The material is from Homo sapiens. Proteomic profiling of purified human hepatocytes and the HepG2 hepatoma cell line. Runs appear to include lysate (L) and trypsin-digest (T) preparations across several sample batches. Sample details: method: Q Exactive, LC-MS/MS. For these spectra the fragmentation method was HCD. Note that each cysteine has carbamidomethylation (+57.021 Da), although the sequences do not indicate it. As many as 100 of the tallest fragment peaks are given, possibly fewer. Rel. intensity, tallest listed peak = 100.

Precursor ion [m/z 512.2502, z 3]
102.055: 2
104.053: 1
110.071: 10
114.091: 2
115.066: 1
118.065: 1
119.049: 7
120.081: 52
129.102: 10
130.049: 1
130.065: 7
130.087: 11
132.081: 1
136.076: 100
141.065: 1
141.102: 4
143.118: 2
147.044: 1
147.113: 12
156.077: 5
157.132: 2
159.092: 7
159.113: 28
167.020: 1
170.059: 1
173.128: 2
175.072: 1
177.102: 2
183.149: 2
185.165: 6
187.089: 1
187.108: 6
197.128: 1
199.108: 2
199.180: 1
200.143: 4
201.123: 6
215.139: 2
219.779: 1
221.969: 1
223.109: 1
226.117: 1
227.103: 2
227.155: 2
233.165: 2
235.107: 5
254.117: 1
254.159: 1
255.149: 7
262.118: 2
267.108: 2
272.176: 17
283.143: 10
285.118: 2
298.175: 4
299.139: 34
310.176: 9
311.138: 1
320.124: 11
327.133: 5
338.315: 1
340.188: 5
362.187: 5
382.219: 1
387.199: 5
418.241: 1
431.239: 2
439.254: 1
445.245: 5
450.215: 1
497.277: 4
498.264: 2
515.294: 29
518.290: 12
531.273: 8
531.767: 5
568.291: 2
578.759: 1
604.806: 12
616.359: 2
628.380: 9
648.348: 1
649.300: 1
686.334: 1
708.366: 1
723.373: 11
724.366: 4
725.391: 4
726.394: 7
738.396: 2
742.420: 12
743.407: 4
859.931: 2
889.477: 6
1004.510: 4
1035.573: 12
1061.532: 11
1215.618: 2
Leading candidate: YYFGDFNLPRDK, 99%
Modifications: none | Theoretical neutral mass: 1533.7252 Da | Share of listed intensity explained: 55% | Source protein: Lupus La protein (SSB, P05455) | Protein positions: 23-34 | Taxon: Homo sapiens | Observed mass: 1533.729 Da | Stretches of unproven order: R10-D11
Marked peaks: {"120.08": "imm. F", "129.10": "y1-H2O", "130.09": "y1-NH3", "136.08": "imm. Y", "147.11": "y1", "254.16": "int. PR", "262.12": "int. FN", "283.14": "int. YF-CO", "299.14": "a2", "311.14": "int. YF", "320.12": "int. FGD", "327.13": "b2", "418.24": "y3", "445.25": "y7(2+)", "498.26": "y4-NH3", "515.29": "y4", "531.27": "y9(2+)", "604.81": "y10(2+)", "628.38": "y5", "686.33": "y11(2+)", "725.39": "y6-NH3", "742.42": "y6", "1004.51": "y8", "1061.53": "y9"}